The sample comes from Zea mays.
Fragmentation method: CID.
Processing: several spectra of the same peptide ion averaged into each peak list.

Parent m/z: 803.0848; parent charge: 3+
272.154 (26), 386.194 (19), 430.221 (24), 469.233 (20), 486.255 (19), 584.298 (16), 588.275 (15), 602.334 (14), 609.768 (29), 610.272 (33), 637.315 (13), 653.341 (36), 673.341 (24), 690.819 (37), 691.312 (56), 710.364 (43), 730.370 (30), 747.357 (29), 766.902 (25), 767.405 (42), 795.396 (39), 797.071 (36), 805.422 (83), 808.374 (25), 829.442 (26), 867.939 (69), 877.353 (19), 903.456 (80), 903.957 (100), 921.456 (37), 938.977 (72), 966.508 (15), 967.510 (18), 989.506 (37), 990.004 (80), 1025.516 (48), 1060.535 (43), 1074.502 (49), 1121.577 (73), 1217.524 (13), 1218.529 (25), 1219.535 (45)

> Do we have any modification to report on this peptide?
The answer is no.

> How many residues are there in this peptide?
23 amino acid residues.

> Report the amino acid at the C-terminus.
R, that is, arginine.

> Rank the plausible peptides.
#1 STVAATAAMAINPELHVEALQNR (firm)

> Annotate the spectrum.
903.957 b18^2, 903.456 y16^2, 990.004 y18^2 13C, 938.977 y17^2, 867.939 y15^2, 710.364 y12^2, 1060.535 y20^2, 767.405 y13^2 13C, 989.506 y18^2, 653.341 y11^2, 797.071 prec-18^3, 730.370 y6, 829.442 y7, 272.154 TVA internal, 766.902 y13^2, 430.221 b5, 673.341 b8, 967.510 y8 13C, 584.298 b7-18, 966.508 y8

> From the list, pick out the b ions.
b5, b8 and b18.

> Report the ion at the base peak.
m/z 903.957, ion b18^2, the first 18 residues (STVAATAAMAINPELHVE), charge 2+.

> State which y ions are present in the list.
y6, y7, y8, y11, y12, y13, y15, y16, y17, y18 and y20.